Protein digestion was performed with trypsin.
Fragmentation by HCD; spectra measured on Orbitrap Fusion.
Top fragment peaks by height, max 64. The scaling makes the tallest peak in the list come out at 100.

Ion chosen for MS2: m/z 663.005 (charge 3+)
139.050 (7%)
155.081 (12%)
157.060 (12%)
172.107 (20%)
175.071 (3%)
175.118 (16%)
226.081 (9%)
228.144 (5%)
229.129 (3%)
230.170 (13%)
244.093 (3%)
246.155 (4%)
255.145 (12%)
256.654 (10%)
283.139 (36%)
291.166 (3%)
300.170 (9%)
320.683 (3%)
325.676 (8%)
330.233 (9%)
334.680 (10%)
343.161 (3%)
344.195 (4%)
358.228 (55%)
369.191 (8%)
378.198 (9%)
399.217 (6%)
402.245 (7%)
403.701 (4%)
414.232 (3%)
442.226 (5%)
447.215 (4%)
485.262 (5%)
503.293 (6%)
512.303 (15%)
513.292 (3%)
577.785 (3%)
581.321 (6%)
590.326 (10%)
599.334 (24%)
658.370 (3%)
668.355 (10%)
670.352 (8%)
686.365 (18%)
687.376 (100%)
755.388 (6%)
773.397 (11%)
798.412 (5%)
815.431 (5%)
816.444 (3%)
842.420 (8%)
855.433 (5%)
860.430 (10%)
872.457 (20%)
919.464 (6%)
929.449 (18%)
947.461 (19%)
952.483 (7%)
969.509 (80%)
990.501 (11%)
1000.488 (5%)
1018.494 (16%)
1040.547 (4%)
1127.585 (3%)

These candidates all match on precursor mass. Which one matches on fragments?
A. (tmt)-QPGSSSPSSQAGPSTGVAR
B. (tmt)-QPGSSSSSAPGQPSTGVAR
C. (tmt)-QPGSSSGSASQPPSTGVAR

B

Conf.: 0.99
Labelled peaks:
175.118: y1
246.155: y2
402.245: y4
503.293: y5
590.326: y6
687.376: y7
344.195: y7²⁺
815.431: y8
872.457: y9
969.509: y10
485.262: y10²⁺
1040.547: y11
1127.585: y12
358.228: b1
512.303: b3
599.334: b4
686.365: b5
773.397: b6
860.430: b7
947.461: b8
1018.494: b9
228.144: y2-H2O
229.129: y2-NH3
670.352: y7-NH3
798.412: y8-NH3
399.217: y8-H2O²⁺
855.433: y9-NH3
952.483: y10-NH3
581.321: b4-H2O
668.355: b5-H2O
755.388: b6-H2O
842.420: b7-H2O
929.449: b8-H2O
1000.488: b9-H2O
330.233: a1
658.370: a5
919.464: a8
990.501: a9
155.081: int(PG)
157.060: int(SS-H2O)
175.071: int(SS)
283.139: int(PGQ)
343.161: int(SSAP)
442.226: int(PSTGV)
230.170: cleaved tag